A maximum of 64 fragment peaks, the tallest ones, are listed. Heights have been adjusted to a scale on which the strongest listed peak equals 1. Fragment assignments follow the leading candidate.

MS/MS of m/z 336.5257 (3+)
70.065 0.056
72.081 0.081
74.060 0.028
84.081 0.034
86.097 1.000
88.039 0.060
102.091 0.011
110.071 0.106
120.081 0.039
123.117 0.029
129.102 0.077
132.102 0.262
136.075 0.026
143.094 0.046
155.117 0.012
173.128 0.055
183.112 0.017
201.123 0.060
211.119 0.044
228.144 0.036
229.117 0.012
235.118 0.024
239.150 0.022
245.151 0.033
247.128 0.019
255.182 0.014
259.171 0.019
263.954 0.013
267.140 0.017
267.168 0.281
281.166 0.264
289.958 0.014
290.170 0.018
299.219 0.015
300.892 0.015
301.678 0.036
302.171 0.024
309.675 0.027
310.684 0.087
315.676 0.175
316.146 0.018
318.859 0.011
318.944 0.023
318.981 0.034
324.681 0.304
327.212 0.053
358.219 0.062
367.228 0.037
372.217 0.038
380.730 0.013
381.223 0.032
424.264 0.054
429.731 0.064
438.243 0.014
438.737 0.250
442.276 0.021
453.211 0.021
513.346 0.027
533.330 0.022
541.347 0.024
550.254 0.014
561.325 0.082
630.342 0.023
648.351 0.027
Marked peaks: {"132.102": "y1 +L", "247.128": "y2 +D", "228.144": "b2 +AR", "327.212": "b3 +V", "424.264": "b4 +P", "561.325": "b5 +H", "281.166": "b5++", "648.351": "b6 +S", "324.681": "b6++", "381.223": "b7++ +L", "438.737": "b8++ +D", "229.117": "y2-H2O", "211.119": "b2-NH3", "630.342": "b6-H2O", "315.676": "b6-H2O++", "372.217": "b7-H2O++", "429.731": "b8-H2O++", "299.219": "a3", "533.330": "a5", "173.128": "int(SL-CO)", "183.112": "int(SL-H2O)", "201.123": "int(SL)", "235.118": "int(PH)", "453.211": "int(HSLD)", "70.065": "imm P", "72.081": "imm V", "86.097": "imm L/I", "88.039": "imm D", "110.071": "imm H"}
Best hit: ARVPHSLDL (99%)
Modifications: none
Elemental formula: C44H74N14O13
Protein's organism: Homo sapiens
Observed mass: 1006.555 Da
Order not fixed by the main ion series: A1-R2

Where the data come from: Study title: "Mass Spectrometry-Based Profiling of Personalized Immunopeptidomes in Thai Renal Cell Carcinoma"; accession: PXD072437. This sample is of Homo sapiens origin. Immunopeptidomes of renal cell carcinoma tumours from 13 patients were profiled to find tumour-specific HLA class I ligands and neoantigens. Patient exome sequencing gave personalised protein databases. Peptides were identified by database search and de novo sequencing, and each tumour's peptides were fractionated and run as a fraction series. Tissue pulverised and lysed; HLA class I complexes immunopurified with W6/32 antibody on Protein G; peptides eluted in 10% acetic acid; offline RP-HPLC into 11 pooled fractions; nano LC-MS/MS on Q Exactive, label-free. Sample conditions: material: kidney tumour tissue; clinical group: renal cell carcinoma; extract: HLA class I immunopeptides (W6/32 immunoprecipitation); fraction: 2. Prep note: protease digestion skipped. Tandem mass spectra were obtained on Q Exactive HF.